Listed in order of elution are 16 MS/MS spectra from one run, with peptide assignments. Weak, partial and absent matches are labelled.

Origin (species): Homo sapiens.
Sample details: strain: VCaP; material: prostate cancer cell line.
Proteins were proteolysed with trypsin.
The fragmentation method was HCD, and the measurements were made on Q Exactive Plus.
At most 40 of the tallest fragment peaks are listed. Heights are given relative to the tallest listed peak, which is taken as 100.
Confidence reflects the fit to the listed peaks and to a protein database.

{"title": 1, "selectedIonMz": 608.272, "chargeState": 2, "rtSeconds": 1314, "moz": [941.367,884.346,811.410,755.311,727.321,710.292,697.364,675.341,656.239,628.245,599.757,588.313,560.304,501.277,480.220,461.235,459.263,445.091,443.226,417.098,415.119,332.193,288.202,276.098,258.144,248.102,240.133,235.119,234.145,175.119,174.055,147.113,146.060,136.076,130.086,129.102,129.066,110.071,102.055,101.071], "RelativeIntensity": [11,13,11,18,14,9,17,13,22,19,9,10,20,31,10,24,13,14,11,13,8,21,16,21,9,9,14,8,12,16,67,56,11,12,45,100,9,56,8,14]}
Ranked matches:
1. GW[Dioxidation]ENHVEGQK | 0.90
Observed mass: 1214.529 Da | Order not fixed by the main ion series: G1-W2
Peak identities:
147.113,y1
332.193,y3
461.235,y4
560.304,y5
697.364,y6
811.410,y7
276.098,b2
656.239,b5
755.311,b6
884.346,b7
941.367,b8
129.102,y1-H2O
130.086,y1-NH3
258.144,y2-NH3
443.226,y4-H2O
248.102,a2
628.245,a5
599.757,parent-NH3++
480.220,int(ENHV)
101.071,immonium Q
102.055,immonium E
110.071,immonium H

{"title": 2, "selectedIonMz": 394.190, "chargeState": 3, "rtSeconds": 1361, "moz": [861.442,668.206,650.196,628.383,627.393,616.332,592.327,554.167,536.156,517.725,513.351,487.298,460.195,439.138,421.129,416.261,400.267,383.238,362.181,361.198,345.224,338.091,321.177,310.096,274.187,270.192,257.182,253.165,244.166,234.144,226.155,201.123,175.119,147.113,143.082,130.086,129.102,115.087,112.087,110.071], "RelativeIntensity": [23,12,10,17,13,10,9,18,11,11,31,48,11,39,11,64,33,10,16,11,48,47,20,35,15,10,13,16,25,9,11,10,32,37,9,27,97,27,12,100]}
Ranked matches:
1. DS[Phospho]RDNPLRK | 0.90
Observed mass: 1179.548 Da | Order not fixed by the main ion series: D1-R3, P6-R8
Peak identities:
147.113,y1
513.351,y4
257.182,y4++
627.393,y5
439.138,b3
554.167,b4
668.206,b5
517.725,b8++
129.102,y1-H2O
130.086,y1-NH3
421.129,b3-H2O
536.156,b4-H2O
650.196,b5-H2O
112.087,immonium R-NH3

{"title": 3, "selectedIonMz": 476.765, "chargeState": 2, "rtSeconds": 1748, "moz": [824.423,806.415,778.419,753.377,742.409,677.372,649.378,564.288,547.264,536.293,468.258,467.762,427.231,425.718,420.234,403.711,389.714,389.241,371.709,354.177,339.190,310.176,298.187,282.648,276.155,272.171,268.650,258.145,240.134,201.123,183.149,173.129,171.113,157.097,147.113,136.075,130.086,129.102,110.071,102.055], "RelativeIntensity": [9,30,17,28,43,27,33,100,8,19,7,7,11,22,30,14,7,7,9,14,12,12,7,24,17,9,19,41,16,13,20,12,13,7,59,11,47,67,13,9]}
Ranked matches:
1. [Formyl]-IREHLEK | 0.50
2. [Formyl]-LREHIEK | 0.30
3. anything else | 0.20
Leucine and isoleucine cannot be told apart here.
Observed mass: 951.515 Da
Peak identities, taking the likeliest candidate:
147.113,y1
276.155,y2
389.241,y3
298.187,b2
427.231,b3
564.288,b4
282.648,b4++
677.372,b5
339.190,b5++
806.415,b6
403.711,b6++
129.102,y1-H2O
130.086,y1-NH3
258.145,y2-H2O
547.264,b4-NH3
536.293,a4
649.378,a5
778.419,a6
467.762,parent-H2O++
102.055,immonium E
110.071,immonium H

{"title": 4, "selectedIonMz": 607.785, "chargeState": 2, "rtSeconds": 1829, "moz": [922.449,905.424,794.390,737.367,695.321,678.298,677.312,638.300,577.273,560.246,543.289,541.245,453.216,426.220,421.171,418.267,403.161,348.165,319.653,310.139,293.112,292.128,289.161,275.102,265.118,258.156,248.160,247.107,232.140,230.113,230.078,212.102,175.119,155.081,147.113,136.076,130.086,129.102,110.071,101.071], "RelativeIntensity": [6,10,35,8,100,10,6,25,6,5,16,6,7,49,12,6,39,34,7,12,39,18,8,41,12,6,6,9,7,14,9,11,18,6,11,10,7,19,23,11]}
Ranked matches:
1. [Formyl]-YTQVGPDHNR | 0.90
Observed mass: 1213.555 Da | Order not fixed by the main ion series: Y1-T2
Peak identities:
175.119,y1
289.161,y2
426.220,y3
541.245,y4
638.300,y5
319.653,y5++
695.321,y6
348.165,y6++
794.390,y7
922.449,y8
293.112,b2
421.171,b3
677.312,y6-H2O
678.298,y6-NH3
905.424,y8-NH3
453.216,y8-NH3++
275.102,b2-H2O
403.161,b3-H2O
265.118,a2
155.081,int(GP)
212.102,int(TQ-H2O)
230.113,int(TQ)
101.071,immonium Q
110.071,immonium H
136.076,immonium Y

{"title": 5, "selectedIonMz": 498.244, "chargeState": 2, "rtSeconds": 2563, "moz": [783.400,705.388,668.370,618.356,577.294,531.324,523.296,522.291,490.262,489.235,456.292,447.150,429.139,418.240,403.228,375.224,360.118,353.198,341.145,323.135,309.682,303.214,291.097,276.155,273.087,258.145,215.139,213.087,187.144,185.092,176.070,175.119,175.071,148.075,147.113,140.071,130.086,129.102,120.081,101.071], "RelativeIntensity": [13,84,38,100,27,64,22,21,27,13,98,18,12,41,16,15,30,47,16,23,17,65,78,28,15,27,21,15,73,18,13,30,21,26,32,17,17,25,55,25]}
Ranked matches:
1. [Formyl]-FDSSLDRK | 0.90
Observed mass: 994.473 Da | Order not fixed by the main ion series: none
Peak identities:
147.113,y1
303.214,y2
418.240,y3
531.324,y4
618.356,y5
309.682,y5++
705.388,y6
353.198,y6++
176.070,b1
291.097,b2
129.102,y1-H2O
130.086,y1-NH3
273.087,b2-H2O
360.118,b3-H2O
447.150,b4-H2O
148.075,a1
489.235,parent-H2O++
175.071,int(SS)
120.081,immonium F

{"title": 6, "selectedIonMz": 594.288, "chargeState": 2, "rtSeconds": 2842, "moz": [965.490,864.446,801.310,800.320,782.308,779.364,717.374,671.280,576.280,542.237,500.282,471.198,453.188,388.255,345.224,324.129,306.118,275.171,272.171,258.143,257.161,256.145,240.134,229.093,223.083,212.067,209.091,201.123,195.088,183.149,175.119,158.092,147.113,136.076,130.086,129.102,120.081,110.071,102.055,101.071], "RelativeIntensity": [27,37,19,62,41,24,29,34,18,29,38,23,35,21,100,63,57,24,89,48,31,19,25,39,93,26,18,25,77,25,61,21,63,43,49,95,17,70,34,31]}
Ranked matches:
1. [Formyl]-GHTFAEELQK | 0.90
Observed mass: 1186.561 Da | Order not fixed by the main ion series: G1-H2
Peak identities:
147.113,y1
275.171,y2
388.255,y3
717.374,y6
864.446,y7
965.490,y8
223.083,b2
324.129,b3
471.198,b4
542.237,b5
671.280,b6
800.320,b7
129.102,y1-H2O
130.086,y1-NH3
257.161,y2-H2O
258.143,y2-NH3
306.118,b3-H2O
453.188,b4-H2O
782.308,b7-H2O
195.088,a2
101.071,immonium Q
102.055,immonium E
110.071,immonium H
120.081,immonium F

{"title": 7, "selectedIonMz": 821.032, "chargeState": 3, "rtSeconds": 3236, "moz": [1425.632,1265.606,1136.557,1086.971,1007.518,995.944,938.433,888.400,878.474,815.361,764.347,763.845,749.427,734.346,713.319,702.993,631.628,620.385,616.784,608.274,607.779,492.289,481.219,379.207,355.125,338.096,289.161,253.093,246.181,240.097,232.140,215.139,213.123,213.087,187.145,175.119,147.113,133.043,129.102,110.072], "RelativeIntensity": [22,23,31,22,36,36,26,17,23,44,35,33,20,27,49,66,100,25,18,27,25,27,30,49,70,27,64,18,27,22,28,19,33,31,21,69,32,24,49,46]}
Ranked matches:
1. [Formyl]-NPDVDTSFLPDRDREEEENR | 0.35
2. anything else | 0.65
Observed mass: 2460.074 Da
Peak identities:
175.119,y1
289.161,y2
481.219,y7++
616.784,y9++
702.993,y17+++
240.097,b2
355.125,b3
1086.971,b18++
607.779,y9-H2O++
608.274,y9-NH3++
938.433,y15-NH3++
995.944,y16-NH3++
338.096,b3-NH3
815.361,parent-NH3+++

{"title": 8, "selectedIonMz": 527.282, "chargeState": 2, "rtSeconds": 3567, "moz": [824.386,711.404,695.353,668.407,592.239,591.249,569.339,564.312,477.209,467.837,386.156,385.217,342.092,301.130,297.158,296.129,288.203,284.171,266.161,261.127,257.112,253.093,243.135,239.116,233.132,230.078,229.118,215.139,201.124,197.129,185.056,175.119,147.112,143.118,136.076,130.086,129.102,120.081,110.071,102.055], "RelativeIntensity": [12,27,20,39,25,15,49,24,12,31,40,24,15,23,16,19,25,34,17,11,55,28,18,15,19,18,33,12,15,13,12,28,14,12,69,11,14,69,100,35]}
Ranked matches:
1. [Formyl]-DLEVALTHK | 0.85
2. anything else | 0.15
Observed mass: 1052.549 Da | Order not fixed by the main ion series: D1-L2, A5-L6
Peak identities:
147.112,y1
284.171,y2
385.217,y3
569.339,y5
668.407,y6
257.112,b2
386.156,b3
129.102,y1-H2O
130.086,y1-NH3
266.161,y2-H2O
229.118,a2
102.055,immonium E
110.071,immonium H

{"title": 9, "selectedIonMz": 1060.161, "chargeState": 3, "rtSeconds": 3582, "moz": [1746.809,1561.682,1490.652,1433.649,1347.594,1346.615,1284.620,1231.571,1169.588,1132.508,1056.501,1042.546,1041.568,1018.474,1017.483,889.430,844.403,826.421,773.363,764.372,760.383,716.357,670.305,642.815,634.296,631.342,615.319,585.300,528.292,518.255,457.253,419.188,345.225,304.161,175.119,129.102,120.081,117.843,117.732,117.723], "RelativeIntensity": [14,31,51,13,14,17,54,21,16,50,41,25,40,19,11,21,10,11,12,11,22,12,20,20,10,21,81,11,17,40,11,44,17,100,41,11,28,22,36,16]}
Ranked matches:
1. RTAQASPNTELDFGGAAGSDVDQEEIVDER picked at isotope +1 | 0.99
Observed mass: 3177.461 Da (M+1 peak) | Order not fixed by the main ion series: R1-Q4, P7-N8, T9-E10
Peak identities:
175.119,y1
304.161,y2
419.188,y3
518.255,y4
631.342,y5
760.383,y6
889.430,y7
1017.483,y8
1132.508,y9
1231.571,y10
1346.615,y11
1433.649,y12
1490.652,y13
1561.682,y14
1746.809,y17
457.253,b4
528.292,b5
615.319,b6
826.421,b8
1056.501,b10
1169.588,b11
585.300,b11++
1284.620,b12
642.815,b12++
716.357,b13++
773.363,b15++
844.403,b17++
634.296,b12-NH3++
764.372,b15-H2O++
670.305,int(PNTELD)
120.081,immonium F

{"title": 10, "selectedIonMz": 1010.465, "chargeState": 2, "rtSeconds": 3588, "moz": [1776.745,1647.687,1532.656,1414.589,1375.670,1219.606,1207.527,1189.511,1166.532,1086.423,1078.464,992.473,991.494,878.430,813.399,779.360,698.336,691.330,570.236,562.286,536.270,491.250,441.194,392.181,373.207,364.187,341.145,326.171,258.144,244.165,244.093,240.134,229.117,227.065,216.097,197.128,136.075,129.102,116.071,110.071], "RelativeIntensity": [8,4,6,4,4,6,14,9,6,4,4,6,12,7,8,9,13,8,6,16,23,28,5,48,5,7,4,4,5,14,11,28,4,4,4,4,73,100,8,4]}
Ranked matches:
1. [Formyl]-SLYVAEYHSEPVEDEKP | 0.90
Observed mass: 2018.915 Da | Order not fixed by the main ion series: S1-L2, H8-E10, P11-D14
Peak identities:
116.071,y1
244.165,y2
373.207,y3
813.399,y7
1166.532,y10
229.117,b2
392.181,b3
491.250,b4
562.286,b5
691.330,b6
1207.527,b10
1776.745,b15
698.336,y6-H2O
1189.511,b10-H2O
364.187,a3
197.128,int(PV)
240.134,int(EK-H2O)
258.144,int(EK)
326.171,int(EPV)
441.194,int(PVED)
570.236,int(PVEDE)
110.071,immonium H
136.075,immonium Y

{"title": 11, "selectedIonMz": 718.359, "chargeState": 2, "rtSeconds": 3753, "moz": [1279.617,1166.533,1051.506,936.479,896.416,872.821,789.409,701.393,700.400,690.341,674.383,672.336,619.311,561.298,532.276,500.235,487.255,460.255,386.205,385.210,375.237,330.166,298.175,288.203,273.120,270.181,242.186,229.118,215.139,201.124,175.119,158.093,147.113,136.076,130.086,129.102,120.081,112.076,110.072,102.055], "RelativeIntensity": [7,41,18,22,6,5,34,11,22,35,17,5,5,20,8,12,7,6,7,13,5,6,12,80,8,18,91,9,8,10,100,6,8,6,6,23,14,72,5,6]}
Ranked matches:
1. [Formyl]-KLDDFVETGDIR | 0.60
2. K[Formyl]LDDFVETGDIR | 0.30
The peaks do not settle the modification site.
Observed mass: 1434.703 Da
Peak identities, taking the likeliest candidate:
175.119,y1
288.203,y2
460.255,y4
561.298,y5
690.341,y6
789.409,y7
936.479,y8
1051.506,y9
1166.533,y10
1279.617,y11
270.181,b2
385.210,b3
500.235,b4
158.093,y1-NH3
386.205,y3-NH3
672.336,y6-H2O
129.102,a1
242.186,a2
201.124,int(LD-CO)
229.118,int(LD)
330.166,int(VET)
102.055,immonium E
120.081,immonium F

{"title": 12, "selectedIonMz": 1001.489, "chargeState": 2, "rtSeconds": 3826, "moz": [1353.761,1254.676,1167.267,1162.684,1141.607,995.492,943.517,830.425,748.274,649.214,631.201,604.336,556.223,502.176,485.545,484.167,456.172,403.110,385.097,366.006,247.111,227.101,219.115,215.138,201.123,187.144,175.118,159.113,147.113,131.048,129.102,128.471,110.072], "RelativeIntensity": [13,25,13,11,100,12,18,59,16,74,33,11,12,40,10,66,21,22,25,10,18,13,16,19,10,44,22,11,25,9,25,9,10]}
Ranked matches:
1. [Formyl]-DGDSVM[Oxidation]VLPTIPEEEAKK | 0.90
Observed mass: 2000.963 Da | Order not fixed by the main ion series: D1-S4, P9-T10, P12-E13, E14-K17
Peak identities:
147.113,y1
604.336,y5
830.425,y7
943.517,y8
1141.607,y10
1254.676,y11
1353.761,y12
403.110,b4
502.176,b5
649.214,b6
748.274,b7
129.102,y1-H2O
385.097,b4-H2O
484.167,b5-H2O
631.201,b6-H2O
187.144,int(TI-CO)
215.138,int(TI)
219.115,int(VM[Oxidation]-CO)
227.101,int(PE)
247.111,int(VM[Oxidation])
556.223,int(PEEEA)

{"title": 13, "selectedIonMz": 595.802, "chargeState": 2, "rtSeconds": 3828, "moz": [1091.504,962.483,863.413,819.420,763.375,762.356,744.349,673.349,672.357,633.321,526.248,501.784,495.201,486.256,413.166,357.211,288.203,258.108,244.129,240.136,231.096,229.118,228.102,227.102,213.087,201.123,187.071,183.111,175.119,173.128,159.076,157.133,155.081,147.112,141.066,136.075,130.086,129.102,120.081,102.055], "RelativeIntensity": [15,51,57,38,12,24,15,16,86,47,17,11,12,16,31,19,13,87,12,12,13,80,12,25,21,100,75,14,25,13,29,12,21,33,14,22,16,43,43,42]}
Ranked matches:
1. VEVTEFED[Dehydrated]IK | 0.85
2. anything else | 0.15
Observed mass: 1189.589 Da | Order not fixed by the main ion series: V1-E2, D8-I9
Peak identities:
147.112,y1
357.211,y3
486.256,y4
633.321,y5
762.356,y6
863.413,y7
962.483,y8
229.118,b2
129.102,y1-H2O
130.086,y1-NH3
744.349,y6-H2O
201.123,a2
213.087,int(TE-H2O)
231.096,int(TE)
102.055,immonium E
120.081,immonium F

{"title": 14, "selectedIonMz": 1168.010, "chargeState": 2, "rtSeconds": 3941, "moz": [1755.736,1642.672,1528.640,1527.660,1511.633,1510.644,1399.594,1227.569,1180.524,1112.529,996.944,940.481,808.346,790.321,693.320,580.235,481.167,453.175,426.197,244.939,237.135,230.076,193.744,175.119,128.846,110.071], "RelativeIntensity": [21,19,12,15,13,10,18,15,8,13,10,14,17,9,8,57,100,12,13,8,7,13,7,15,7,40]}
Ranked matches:
1. [Formyl]-ADEHVIDQGDDGDNFYVIER | 0.40
2. anything else | 0.60
Observed mass: 2334.005 Da
Peak identities:
175.119,y1
940.481,y7
1112.529,y9
1227.569,y10
1399.594,y12
1527.660,y13
1642.672,y14
481.167,b4
580.235,b5
693.320,b6
808.346,b7
1510.644,y13-NH3
790.321,b7-H2O
453.175,a4
230.076,int(DN)
237.135,int(HV)
110.071,immonium H

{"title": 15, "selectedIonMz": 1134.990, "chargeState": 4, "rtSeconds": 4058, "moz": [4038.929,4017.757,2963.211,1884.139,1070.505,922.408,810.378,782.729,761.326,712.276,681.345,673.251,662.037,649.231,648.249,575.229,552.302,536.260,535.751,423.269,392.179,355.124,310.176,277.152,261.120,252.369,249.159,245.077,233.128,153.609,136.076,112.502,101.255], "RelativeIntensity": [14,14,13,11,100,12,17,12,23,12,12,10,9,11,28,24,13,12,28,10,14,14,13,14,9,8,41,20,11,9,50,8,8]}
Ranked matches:
1. YLDEGETDEDKMEEYKDELEM[Oxidation]QQDEENLPYEEEIYK picked at isotope +2 | 0.30
2. YLDEGETDEDKM[Oxidation]EEYKDELEMQQDEENLPYEEEIYK picked at isotope +2 | 0.25
3. anything else | 0.45
The peaks do not settle the modification site.
Observed mass: 4535.931 Da (M+2 peak)
Peak identities, taking the likeliest candidate:
310.176,y2
552.302,y4
681.345,y5
810.378,y6
1070.505,y8
535.751,y8++
277.152,b2
392.179,b3
2963.211,b24-NH3
249.159,a2
233.128,int(PY-CO)
245.077,int(DE)
261.120,int(PY)
648.249,int(PYEEE)
136.076,immonium Y

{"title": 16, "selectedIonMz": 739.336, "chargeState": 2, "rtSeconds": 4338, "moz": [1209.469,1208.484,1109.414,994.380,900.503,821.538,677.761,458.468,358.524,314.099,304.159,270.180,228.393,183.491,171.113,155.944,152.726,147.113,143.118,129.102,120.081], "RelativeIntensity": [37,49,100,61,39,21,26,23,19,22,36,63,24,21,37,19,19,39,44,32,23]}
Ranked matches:
1. GLVVDMD[Dehydrated]GFEEER | 0.20
2. GLVVDMDGFE[Dehydrated]EER | 0.10
3. GLVVDMDGFEE[Dehydrated]ER | 0.05
4. anything else | 0.65
The peaks do not settle the modification site.
Observed mass: 1476.657 Da
Peak identities, taking the likeliest candidate:
304.159,y2
994.380,y8
1109.414,y9
1208.484,y10
171.113,b2
270.180,b3
143.118,a2
120.081,immonium F